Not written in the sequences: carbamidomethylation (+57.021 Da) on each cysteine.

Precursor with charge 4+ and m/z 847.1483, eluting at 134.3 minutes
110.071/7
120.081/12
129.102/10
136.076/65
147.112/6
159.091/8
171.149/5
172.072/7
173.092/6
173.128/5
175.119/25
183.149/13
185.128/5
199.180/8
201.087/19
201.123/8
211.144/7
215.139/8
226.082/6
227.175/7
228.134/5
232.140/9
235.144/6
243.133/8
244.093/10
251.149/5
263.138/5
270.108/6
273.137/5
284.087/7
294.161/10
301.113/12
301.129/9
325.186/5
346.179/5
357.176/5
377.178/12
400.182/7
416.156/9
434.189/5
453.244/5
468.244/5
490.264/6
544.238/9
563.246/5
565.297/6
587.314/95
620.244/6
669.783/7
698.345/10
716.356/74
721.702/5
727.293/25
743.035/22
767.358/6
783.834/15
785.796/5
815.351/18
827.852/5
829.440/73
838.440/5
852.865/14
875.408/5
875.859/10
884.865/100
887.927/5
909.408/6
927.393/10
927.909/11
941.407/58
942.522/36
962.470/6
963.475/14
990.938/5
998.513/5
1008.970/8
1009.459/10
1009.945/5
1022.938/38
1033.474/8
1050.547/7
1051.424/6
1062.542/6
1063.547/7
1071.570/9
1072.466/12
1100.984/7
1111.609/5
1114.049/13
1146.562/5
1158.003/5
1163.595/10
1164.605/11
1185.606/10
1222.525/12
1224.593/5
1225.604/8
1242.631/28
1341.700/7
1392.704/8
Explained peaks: 175.119 is y(1) +R; 377.178 is y(3) +SD; 490.264 is y(4) +L; 587.314 is y(5) +P; 294.161 is y(5)^2+; 716.356 is y(6) +E; 829.440 is y(7) +I; 942.522 is y(8) +L; 1071.570 is y(9) +E; 1185.606 is y(10) +N; 1242.631 is y(11) +G; 1341.700 is y(12) +V; 1009.459 is y(27)^3+; 783.834 is b(14)^2+; 884.865 is b(16)^2+ +SD; 941.407 is b(17)^2+ +I; 1022.938 is b(18)^2+ +Y; 1072.466 is b(19)^2+ +V; 1100.984 is b(20)^2+ +G; 1158.003 is b(21)^2+ +N; 1222.525 is b(22)^2+ +E; 815.351 is b(22)^3+; 698.345 is y(6)-18; 1225.604 is y(11)-17; 875.859 is b(16)-18^2+; 172.072 is int. GN; 173.128 is int. LS-28; 183.149 is int. PL-28; 199.180 is int. LI-28; 201.123 is int. LS; 211.144 is int. PL; 215.139 is int. EL-28; 226.082 is int. NE-18; 227.175 is int. LI; 235.144 is int. YV-28; 243.133 is int. EL; 244.093 is int. NE; 263.138 is int. YV; 301.113 is int. GNE; 357.176 is int. NEL; 400.182 is int. VGNE; 110.071 is imm. H; 136.076 is imm. Y
Proposed sequence: VIM[Oxidation]HDCGTHEGVDVSDIYVGNELIEPLSDR 0.99
PTMs: oxidation on M3 | Monoisotopic mass: 3384.5602 Da | Share of listed intensity explained: 67% | Bond coverage: 15 of 29 | Residues the ladder does not order: V1-M3, H4-V14, S15-D16, S28-D29

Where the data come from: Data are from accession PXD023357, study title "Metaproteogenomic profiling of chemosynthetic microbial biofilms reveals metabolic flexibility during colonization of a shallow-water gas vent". Sample details: organism: microbial mat metagenome (Epsilon- and Gammaproteobacteria); material: filamentous microbial biofilm; setting: shallow-water marine gas vent, about 3 m depth; extract: total protein, Laemmli buffer and urea, in-gel trypsin digest; method: label-free nanoLC-MS/MS, C18, Q Exactive HF, data-dependent acquisition. Digestion was done with trypsin.